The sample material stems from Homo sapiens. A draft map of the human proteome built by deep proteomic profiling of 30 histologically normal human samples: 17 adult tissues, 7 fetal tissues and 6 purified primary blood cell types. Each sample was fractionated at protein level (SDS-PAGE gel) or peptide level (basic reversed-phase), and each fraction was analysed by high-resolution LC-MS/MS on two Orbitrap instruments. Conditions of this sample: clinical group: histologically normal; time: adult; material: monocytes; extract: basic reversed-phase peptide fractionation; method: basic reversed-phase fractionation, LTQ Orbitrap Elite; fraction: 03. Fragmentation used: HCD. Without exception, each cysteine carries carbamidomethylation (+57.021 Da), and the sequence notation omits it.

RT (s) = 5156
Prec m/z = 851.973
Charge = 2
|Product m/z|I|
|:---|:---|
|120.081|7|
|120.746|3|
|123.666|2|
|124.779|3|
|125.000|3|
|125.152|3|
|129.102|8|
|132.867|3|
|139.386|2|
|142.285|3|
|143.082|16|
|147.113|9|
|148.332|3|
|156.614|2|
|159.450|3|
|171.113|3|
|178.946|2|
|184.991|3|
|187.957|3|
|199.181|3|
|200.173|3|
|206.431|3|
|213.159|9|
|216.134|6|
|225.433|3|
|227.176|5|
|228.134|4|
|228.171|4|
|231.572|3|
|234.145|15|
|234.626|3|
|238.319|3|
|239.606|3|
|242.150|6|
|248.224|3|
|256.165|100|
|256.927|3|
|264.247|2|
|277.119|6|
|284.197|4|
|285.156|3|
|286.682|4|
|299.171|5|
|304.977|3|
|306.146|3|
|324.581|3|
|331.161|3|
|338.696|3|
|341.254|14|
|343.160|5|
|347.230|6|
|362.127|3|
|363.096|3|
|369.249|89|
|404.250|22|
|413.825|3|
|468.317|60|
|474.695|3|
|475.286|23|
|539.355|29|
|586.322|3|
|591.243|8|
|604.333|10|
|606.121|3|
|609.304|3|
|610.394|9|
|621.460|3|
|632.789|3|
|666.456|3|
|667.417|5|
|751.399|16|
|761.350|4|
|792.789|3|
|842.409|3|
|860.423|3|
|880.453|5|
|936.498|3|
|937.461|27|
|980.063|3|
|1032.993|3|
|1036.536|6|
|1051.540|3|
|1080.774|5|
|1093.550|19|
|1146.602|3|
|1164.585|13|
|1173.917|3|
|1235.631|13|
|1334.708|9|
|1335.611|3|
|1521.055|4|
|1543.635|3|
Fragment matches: 147.113 [y1 +K]; 234.145 [y2 +S]; 347.230 [y3 +I]; 404.250 [y4 +G]; 475.286 [y5 +A]; 604.333 [y6 +E]; 751.399 [y7 +F]; 880.453 [y8 +E]; 937.461 [y9 +G]; 1036.536 [y10 +V]; 1093.550 [y11 +G]; 1164.585 [y12 +A]; 1235.631 [y13 +A]; 1334.708 [y14 +V]; 143.082 [b1 +(+43.01)-V]; 256.165 [b2 +L]; 369.249 [b3 +I]; 468.317 [b4 +V]; 539.355 [b5 +A]; 610.394 [b6 +A]; 667.417 [b7 +G]; 129.102 [y1-H2O]; 216.134 [y2-H2O]; 586.322 [y6-H2O]; 609.304 [y13-H2O++]; 228.171 [a2]; 341.254 [a3]; 171.113 [VA internal]; 199.181 [LI-CO internal]; 213.159 [IV internal]; 227.176 [LI internal]; 228.134 [AGV internal]; 242.150 [VAA internal]; 277.119 [EF internal]; 284.197 [IVA internal]; 285.156 [AGVG internal]; 299.171 [VAAG internal]; 343.160 [GVGE internal]; 120.081 [imm F]
First choice: (+43.01)-VLIVAAGVGEFEAGISK
Estimated confidence: almost certain
Lower-ranked matches: n/a
Chemical formula: C77H127N19O24; Calculated mass: 1701.9301 Da; Cleavages seen: 16 of 16; Measured neutral mass: 1701.931 Da; Stretches of unproven order: none